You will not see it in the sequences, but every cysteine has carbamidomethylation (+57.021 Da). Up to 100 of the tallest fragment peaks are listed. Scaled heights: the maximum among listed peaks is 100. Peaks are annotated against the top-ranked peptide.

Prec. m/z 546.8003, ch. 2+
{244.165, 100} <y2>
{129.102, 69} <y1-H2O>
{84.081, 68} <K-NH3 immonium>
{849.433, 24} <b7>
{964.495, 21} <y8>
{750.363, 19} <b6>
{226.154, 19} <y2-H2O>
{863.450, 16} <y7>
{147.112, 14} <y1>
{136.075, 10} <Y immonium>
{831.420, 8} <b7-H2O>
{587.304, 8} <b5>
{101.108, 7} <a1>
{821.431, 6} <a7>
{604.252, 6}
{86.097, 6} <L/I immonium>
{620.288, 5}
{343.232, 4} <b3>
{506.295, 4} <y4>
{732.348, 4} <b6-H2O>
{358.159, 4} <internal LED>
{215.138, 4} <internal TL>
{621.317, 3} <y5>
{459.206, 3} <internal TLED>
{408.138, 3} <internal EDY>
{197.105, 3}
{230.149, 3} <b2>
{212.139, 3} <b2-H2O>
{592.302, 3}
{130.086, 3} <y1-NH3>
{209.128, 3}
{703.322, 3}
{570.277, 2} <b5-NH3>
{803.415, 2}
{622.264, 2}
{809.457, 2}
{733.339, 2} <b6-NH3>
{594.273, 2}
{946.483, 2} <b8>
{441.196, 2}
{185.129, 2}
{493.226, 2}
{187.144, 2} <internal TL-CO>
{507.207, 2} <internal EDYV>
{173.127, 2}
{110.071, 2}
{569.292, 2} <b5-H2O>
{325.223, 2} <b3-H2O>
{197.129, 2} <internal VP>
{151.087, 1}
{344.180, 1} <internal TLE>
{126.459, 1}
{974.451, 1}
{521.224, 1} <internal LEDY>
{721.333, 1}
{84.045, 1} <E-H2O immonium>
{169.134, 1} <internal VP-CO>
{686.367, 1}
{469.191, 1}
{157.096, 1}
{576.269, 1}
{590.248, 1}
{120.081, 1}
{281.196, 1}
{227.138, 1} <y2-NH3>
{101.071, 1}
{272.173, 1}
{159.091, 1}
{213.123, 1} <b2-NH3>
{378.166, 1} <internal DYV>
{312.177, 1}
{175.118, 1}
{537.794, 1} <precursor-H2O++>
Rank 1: KTLEDYVPK (very strong, 99%)
PTMs: none; Chemical formula: C50H81N11O16; Error: -0.2 ppm; Share of listed intensity explained: 88%; Bond coverage: 8 of 8; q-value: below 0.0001; Source protein: CFEM domain-containing protein (SMACR_09018, A0A8S9A0V9); Position in protein: 19-27; Protein's organism: Sordaria macrospora; Measured neutral mass: 1091.586 Da

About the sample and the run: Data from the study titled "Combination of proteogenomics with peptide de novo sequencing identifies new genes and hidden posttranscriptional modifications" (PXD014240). Biological source: Sordaria macrospora. Recorded for this sample: strain: R19027 (wild type); genotype: wild type; genome: PRJNA391581; material: mycelium; time: 7 days; medium: BMM liquid medium; method: trypsin digestion, pH 8. Peptides were produced with trypsin as the protease.